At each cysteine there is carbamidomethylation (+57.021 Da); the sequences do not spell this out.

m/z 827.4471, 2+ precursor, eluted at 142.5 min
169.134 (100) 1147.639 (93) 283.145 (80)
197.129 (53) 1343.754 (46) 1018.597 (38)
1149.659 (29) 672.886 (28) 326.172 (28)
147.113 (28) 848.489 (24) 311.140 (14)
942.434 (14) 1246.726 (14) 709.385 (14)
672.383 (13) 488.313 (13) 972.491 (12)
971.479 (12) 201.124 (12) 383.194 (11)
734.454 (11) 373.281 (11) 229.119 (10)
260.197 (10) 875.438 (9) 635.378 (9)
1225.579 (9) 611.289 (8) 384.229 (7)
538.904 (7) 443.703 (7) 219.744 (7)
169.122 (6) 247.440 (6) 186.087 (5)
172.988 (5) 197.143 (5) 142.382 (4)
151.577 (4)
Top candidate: YFPVEGLNVFDLLK
Assignment confidence: confident
Formula: C81H120N16O21
Theoretical neutral mass: 1652.8814 Da
Cleavages seen: 10 of 13
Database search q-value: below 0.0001
Protein: Large ribosomal subunit protein uL4 (rplD, P61061)
Precursor neutral mass: 1652.880 Da
Explained peaks: 147.11 -> y1 +K; 260.20 -> y2 +L; 373.28 -> y3 +L; 488.31 -> y4 +D; 635.38 -> y5 +F; 734.45 -> y6 +V; 848.49 -> y7 +N; 1018.60 -> y9 +GL; 1147.64 -> y10 +E; 1343.75 -> y12 +PV; 672.38 -> y12++; 311.14 -> b2 +YF; 283.15 -> a2; 169.13 -> int(PV-CO); 197.13 -> int(PV); 201.12 -> int(VE-CO); 229.12 -> int(VE); 326.17 -> int(PVE); 383.19 -> int(PVEG)

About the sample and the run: Conditions of this sample: organism: Bdellovibrio bacteriovorus; material: cells; extract: whole cell extract; method: Q Exactive, HCD, 120 min gradient. The peptides come from proteins digested with trypsin. Precursors were fragmented using HCD.